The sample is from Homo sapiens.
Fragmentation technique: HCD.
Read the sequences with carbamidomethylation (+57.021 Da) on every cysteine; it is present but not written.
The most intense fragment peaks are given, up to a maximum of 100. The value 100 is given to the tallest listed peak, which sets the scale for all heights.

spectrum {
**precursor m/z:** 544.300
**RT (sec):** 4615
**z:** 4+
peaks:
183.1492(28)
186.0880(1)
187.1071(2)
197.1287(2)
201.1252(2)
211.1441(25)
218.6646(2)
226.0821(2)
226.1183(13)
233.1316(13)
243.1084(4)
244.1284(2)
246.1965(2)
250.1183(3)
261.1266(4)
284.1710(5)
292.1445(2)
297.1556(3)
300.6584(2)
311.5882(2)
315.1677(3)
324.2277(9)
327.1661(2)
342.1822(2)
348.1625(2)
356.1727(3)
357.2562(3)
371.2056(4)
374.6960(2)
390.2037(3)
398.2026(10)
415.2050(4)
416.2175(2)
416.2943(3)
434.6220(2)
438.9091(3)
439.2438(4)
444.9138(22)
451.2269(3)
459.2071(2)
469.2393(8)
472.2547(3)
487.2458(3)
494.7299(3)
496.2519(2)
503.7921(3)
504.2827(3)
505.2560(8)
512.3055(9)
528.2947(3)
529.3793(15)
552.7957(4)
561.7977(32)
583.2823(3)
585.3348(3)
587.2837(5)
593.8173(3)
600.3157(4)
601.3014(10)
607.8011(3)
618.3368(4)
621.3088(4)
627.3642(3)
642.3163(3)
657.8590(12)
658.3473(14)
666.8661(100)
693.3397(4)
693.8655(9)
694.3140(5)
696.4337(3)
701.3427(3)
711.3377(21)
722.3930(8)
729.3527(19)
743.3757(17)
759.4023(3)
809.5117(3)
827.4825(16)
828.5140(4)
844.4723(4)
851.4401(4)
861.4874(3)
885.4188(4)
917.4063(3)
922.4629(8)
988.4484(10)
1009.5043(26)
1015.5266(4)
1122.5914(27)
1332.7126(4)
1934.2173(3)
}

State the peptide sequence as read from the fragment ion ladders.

The precursor sits at m/z 544.300 with charge 4+, so the neutral mass is 2173.171 Da.

Here is the y series, read from the C-terminus and starting from water plus a proton (19.018):
y2 284.1710: +265.1532 = a gap consistent with H + K
y3 371.2056: +87.0346 = S
y4 472.2547: +101.0491 = T
y5 585.3348: +113.0801 = L/I
y6 722.3930: +137.0582 = H
y7 851.4401: +129.0471 = E
y8 922.4629: +71.0228 = A
y9 1009.5043: +87.0414 = S
y10 1122.5914: +113.0871 = L/I
y12 1332.7126: +210.1212 = a gap consistent with L/I + P
What is left from the last y ion to MH+: 841.47 = a gap that this step does not resolve

b series | from N-terminus | start H+ (1.007):
b(n) 244.1284: +243.1211 = a gap consistent with D + K, or R + S
b(n) 315.1677: +71.0393 = A
b(n) 416.2175: +101.0498 = T
b(n) 487.2458: +71.0283 = A
b(n) 601.3014: +114.0556 = N
b(n) 729.3527: +128.0513 = Q

The complement of y 1332.7126 lies 113.12 from b 729.3527: L/I

That gives (243.1211 Da)ATANQL(210.1212 Da)LSAEHLTS(265.1532 Da); these steps do not settle the rest. I and L are not distinguished.

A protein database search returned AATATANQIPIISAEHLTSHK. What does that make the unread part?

243.1211 = AAT (calculated 243.122)
210.1212 = PI (calculated 210.137)
265.1532 = HK (calculated 265.154)
The peptide's calculated mass is 2173.149 Da.

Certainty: high
Peaks accounted for: 183.1492 [internal IP-CO], 186.0880 [internal AN], 201.1252 [internal IS], 211.1441 [internal IP], 226.1183 [b(3)-H2O+], 243.1084 [internal NQ], 244.1284 [b(3)+], 284.1710 [y(2)+], 297.1556 [b(4)-H2O+], 315.1677 [b(4)+], 324.2277 [internal IPI], 371.2056 [y(3)+], 398.2026 [b(5)-H2O+], 416.2175 [b(5)+], 444.9138 [y(12)+++], 451.2269 [internal AEHL], 469.2393 [b(6)-H2O+], 472.2547 [y(4)+], 487.2458 [b(6)+], 496.2519 [y(9)-H2O++], 505.2560 [y(9)++], 552.7957 [y(10)-H2O++], 561.7977 [y(10)++], 583.2823 [b(7)-H2O+], 585.3348 [y(5)+], 601.3014 [b(7)+], 618.3368 [y(11)++], 657.8590 [y(12)-H2O++], 658.3473 [y(12)-NH3++], 666.8661 [y(12)++], 711.3377 [b(8)-H2O+], 722.3930 [y(6)+], 729.3527 [b(8)+], 844.4723 [y(15)++], 851.4401 [y(7)+], 922.4629 [y(8)+], 1009.5043 [y(9)+], 1122.5914 [y(10)+], 1332.7126 [y(12)+]